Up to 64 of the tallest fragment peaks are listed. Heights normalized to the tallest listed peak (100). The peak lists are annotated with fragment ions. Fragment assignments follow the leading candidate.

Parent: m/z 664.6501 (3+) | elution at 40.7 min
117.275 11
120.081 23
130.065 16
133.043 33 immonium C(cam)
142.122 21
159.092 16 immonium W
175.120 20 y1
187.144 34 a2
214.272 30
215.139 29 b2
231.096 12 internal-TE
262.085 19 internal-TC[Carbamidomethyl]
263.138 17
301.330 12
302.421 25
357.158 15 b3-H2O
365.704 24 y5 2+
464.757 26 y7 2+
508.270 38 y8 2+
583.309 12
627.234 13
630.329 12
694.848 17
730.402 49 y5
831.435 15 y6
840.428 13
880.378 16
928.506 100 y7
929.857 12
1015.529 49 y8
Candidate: ITC[Carbamidomethyl]TEEGWSPTPK[Carbamidomethyl]C[Carbamidomethyl]LR, 0.40

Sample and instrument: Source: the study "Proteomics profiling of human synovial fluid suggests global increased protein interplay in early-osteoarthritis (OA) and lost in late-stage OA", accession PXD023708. This sample is of Homo sapiens origin. Sample conditions: material: synovial fluid; clinical group: knee osteoarthritis. Digested with trypsin. Instrument and fragmentation method: Q Exactive HF-X, HCD.